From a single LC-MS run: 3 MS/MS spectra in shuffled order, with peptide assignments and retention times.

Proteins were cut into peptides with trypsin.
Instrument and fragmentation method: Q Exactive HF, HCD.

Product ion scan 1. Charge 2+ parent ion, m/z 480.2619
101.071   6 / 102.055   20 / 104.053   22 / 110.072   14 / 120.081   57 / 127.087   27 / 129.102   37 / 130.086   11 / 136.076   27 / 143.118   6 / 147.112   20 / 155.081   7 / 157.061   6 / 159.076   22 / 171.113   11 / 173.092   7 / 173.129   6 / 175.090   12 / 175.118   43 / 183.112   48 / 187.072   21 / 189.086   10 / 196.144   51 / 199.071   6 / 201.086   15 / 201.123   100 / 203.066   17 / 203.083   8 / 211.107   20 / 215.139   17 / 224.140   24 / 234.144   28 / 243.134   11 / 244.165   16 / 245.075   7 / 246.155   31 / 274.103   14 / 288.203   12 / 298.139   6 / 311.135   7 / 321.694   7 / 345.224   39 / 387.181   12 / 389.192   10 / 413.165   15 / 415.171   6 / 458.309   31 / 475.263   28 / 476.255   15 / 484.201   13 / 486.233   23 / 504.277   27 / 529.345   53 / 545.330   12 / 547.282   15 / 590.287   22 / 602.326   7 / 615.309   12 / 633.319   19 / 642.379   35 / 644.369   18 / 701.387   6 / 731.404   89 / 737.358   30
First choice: EVSDALVAR
How sure: 99%
Not ruled out: none found
Explained peaks:
101.071   6 [none] / 102.055   20 [a1] / 104.053   22 [none] / 110.072   14 [none] / 120.081   57 [none] / 127.087   27 [none] / 129.102   37 [none] / 130.086   11 [none] / 136.076   27 [none] / 143.118   6 [none] / 147.112   20 [none] / 155.081   7 [none] / 157.061   6 [none] / 159.076   22 [none] / 171.113   11 [none] / 173.092   7 [none] / 173.129   6 [none] / 175.090   12 [none] / 175.118   43 [y1] / 183.112   48 [none] / 187.072   21 [none] / 189.086   10 [none] / 196.144   51 [none] / 199.071   6 [none] / 201.086   15 [none] / 201.123   100 [a2] / 203.066   17 [none] / 203.083   8 [none] / 211.107   20 [b2-18] / 215.139   17 [none] / 224.140   24 [none] / 234.144   28 [none] / 243.134   11 [none] / 244.165   16 [none] / 245.075   7 [none] / 246.155   31 [y2] / 274.103   14 [internal-SDA] / 288.203   12 [none] / 298.139   6 [b3-18] / 311.135   7 [none] / 321.694   7 [none] / 345.224   39 [y3] / 387.181   12 [none] / 389.192   10 [none] / 413.165   15 [b4-18] / 415.171   6 [none] / 458.309   31 [y4] / 475.263   28 [none] / 476.255   15 [none] / 484.201   13 [b5-18] / 486.233   23 [none] / 504.277   27 [none] / 529.345   53 [y5] / 545.330   12 [none] / 547.282   15 [none] / 590.287   22 [none] / 602.326   7 [none] / 615.309   12 [none] / 633.319   19 [none] / 642.379   35 [none] / 644.369   18 [y6] / 701.387   6 [none] / 731.404   89 [y7] / 737.358   30 [none]
Eluted at 46.0 min

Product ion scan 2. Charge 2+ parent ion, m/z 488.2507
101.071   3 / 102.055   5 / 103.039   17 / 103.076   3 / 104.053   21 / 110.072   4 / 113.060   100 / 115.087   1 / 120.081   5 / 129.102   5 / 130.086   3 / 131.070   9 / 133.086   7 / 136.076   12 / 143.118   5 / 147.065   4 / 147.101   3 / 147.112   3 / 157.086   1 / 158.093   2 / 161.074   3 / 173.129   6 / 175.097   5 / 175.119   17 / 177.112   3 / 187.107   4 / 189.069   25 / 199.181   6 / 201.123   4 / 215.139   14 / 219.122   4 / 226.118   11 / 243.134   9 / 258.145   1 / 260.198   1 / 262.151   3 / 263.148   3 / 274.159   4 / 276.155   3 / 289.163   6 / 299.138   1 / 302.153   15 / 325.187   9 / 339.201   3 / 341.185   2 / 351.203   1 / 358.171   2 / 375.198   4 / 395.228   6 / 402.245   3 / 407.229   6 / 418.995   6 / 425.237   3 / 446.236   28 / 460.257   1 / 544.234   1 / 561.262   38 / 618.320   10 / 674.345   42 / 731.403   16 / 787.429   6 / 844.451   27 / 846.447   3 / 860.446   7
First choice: MGIIDAAER
How sure: 99%
Not ruled out: none found
Explained peaks:
101.071   3 [none] / 102.055   5 [Imm-E] / 103.039   17 [none] / 103.076   3 [none] / 104.053   21 [Imm-M] / 110.072   4 [none] / 113.060   100 [none] / 115.087   1 [none] / 120.081   5 [none] / 129.102   5 [none] / 130.086   3 [none] / 131.070   9 [none] / 133.086   7 [none] / 136.076   12 [none] / 143.118   5 [none] / 147.065   4 [none] / 147.101   3 [none] / 147.112   3 [none] / 157.086   1 [none] / 158.093   2 [y1-17] / 161.074   3 [a2] / 173.129   6 [none] / 175.097   5 [none] / 175.119   17 [y1] / 177.112   3 [none] / 187.107   4 [none] / 189.069   25 [b2] / 199.181   6 [none] / 201.123   4 [none] / 215.139   14 [none] / 219.122   4 [none] / 226.118   11 [none] / 243.134   9 [none] / 258.145   1 [none] / 260.198   1 [none] / 262.151   3 [none] / 263.148   3 [none] / 274.159   4 [a3] / 276.155   3 [none] / 289.163   6 [none] / 299.138   1 [none] / 302.153   15 [b3] / 325.187   9 [none] / 339.201   3 [none] / 341.185   2 [none] / 351.203   1 [none] / 358.171   2 [y3-17] / 375.198   4 [y3] / 395.228   6 [none] / 402.245   3 [none] / 407.229   6 [none] / 418.995   6 [none] / 425.237   3 [none] / 446.236   28 [y4] / 460.257   1 [none] / 544.234   1 [y5-17] / 561.262   38 [y5] / 618.320   10 [none] / 674.345   42 [y6] / 731.403   16 [none] / 787.429   6 [y7] / 844.451   27 [y8] / 846.447   3 [none] / 860.446   7 [none]
Eluted at 65.5 min

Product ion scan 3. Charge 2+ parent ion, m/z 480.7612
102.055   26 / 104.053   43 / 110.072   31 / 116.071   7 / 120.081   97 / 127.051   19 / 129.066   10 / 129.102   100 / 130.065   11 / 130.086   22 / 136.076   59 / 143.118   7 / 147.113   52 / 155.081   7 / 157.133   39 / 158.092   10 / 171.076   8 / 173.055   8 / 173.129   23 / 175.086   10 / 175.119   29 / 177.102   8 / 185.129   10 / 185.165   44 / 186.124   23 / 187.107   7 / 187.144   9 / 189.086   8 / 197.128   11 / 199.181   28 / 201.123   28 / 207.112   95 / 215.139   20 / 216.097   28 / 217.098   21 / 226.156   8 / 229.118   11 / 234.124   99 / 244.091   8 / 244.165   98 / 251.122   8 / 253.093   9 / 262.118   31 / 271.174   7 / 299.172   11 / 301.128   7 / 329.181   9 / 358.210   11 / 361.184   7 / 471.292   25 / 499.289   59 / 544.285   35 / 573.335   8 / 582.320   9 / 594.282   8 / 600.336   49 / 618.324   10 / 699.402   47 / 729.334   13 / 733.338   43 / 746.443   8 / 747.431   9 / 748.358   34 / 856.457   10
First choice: NFVEINPK
How sure: 99%
Not ruled out: none found
Explained peaks:
102.055   26 [Imm-E] / 104.053   43 [none] / 110.072   31 [none] / 116.071   7 [none] / 120.081   97 [Imm-F] / 127.051   19 [none] / 129.066   10 [none] / 129.102   100 [y1-18] / 130.065   11 [none] / 130.086   22 [y1-17] / 136.076   59 [none] / 143.118   7 [none] / 147.113   52 [y1] / 155.081   7 [none] / 157.133   39 [none] / 158.092   10 [none] / 171.076   8 [none] / 173.055   8 [none] / 173.129   23 [none] / 175.086   10 [none] / 175.119   29 [none] / 177.102   8 [none] / 185.129   10 [none] / 185.165   44 [none] / 186.124   23 [none] / 187.107   7 [none] / 187.144   9 [none] / 189.086   8 [none] / 197.128   11 [none] / 199.181   28 [none] / 201.123   28 [none] / 207.112   95 [none] / 215.139   20 [none] / 216.097   28 [none] / 217.098   21 [none] / 226.156   8 [y2-18] / 229.118   11 [none] / 234.124   99 [a2] / 244.091   8 [none] / 244.165   98 [y2] / 251.122   8 [none] / 253.093   9 [none] / 262.118   31 [b2] / 271.174   7 [none] / 299.172   11 [none] / 301.128   7 [none] / 329.181   9 [none] / 358.210   11 [y3] / 361.184   7 [b3] / 471.292   25 [y4] / 499.289   59 [none] / 544.285   35 [none] / 573.335   8 [none] / 582.320   9 [y5-18] / 594.282   8 [none] / 600.336   49 [y5] / 618.324   10 [none] / 699.402   47 [y6] / 729.334   13 [none] / 733.338   43 [none] / 746.443   8 [none] / 747.431   9 [none] / 748.358   34 [none] / 856.457   10 [none]
Eluted at 62.1 min